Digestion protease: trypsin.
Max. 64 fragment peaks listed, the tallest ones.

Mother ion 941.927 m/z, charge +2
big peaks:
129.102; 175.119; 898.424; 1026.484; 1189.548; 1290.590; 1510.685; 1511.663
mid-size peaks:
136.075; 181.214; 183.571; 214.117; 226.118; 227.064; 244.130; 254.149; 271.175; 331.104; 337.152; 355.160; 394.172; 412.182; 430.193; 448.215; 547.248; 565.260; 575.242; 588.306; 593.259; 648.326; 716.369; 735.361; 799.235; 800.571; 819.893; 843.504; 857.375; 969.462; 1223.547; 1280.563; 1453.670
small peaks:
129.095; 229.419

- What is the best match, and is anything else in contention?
    EDKGYTYGAYSSIGTDR | confident

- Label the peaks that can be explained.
  y(1)	175.12
y(4)	448.22
y(6)	648.33
y(7)	735.36
y(8)	898.42
y(9)	969.46
y(10)	1026.48
y(11)	1189.55
y(12)	1290.59
y(13)	1453.67
y(14)	1510.69
y(15)(2+)	819.89
b(4)	430.19
b(5)	593.26
b(7)	857.38
b(2)-18	227.06
b(3)-18	355.16
b(4)-18	412.18
b(5)-18	575.24
a(5)	565.26
internal-DK	244.13
imm. Y	136.08

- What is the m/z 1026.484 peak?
  m/z: 1026.484 | Ion: y(10) | Description: the last 10 residues (GAYSSIGTDR), charge 1+

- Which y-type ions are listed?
  y1, y4, y6, y7, y8, y9, y10, y11, y12, y13, y14 and y15.